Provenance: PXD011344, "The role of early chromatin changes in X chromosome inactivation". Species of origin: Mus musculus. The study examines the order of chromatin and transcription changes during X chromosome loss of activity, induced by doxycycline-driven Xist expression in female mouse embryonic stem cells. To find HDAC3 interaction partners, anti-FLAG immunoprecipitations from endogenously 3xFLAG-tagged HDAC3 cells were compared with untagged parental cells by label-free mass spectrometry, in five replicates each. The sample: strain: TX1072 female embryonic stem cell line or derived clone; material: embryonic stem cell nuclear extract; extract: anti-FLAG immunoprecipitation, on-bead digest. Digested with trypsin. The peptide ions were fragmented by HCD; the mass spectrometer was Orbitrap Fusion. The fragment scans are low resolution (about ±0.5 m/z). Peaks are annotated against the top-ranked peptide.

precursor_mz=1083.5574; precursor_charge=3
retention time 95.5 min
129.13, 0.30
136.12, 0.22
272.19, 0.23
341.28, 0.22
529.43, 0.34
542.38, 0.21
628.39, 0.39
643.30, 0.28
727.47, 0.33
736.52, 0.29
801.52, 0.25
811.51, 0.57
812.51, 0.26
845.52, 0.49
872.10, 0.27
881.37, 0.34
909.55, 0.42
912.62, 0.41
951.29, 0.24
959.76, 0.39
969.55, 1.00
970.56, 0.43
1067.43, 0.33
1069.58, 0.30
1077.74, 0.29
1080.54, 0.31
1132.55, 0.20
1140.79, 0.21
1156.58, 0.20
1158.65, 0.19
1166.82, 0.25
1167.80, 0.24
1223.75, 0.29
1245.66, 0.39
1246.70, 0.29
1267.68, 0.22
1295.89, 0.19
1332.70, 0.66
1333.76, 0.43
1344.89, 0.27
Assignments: 129.13 = a1 or y1-H2O, 136.12 = imm Y, 341.28 = b3, 529.43 = b5, 542.38 = y4, 643.30 = y5, 727.47 = a7 or b14-H2O^2, 736.52 = b14^2, 811.51 = y7, 812.51 = y7 13C, 845.52 = b16^2, 872.10 = b17-H2O^2, 881.37 = b17^2, 909.55 = b18^2, 912.62 = y8, 969.55 = y9, 970.56 = y9 13C, 1069.58 = b10, 1077.74 = p-H2O^3, 1140.79 = b22^2, 1156.58 = b11, 1245.66 = y11, 1246.70 = y11 13C, 1332.70 = y12, 1333.76 = y12 13C
Likeliest peptide: RAISTPENSISDVTFAAGVSYIGTPATFFTK (99%)
Modified residues: none; Chemical formula: C147H226N36O47; Calculated monoisotopic mass: 3247.6401 Da; Mass error: +3.2 ppm; Intensity explained: 70%; Species: Mus musculus; Neutral mass: 3247.650 Da; Order taken from the database: R1-I3, S4-T5, P6-I10, D12-T14, F15-A16, Y21-I22, P25-A26, F28-K31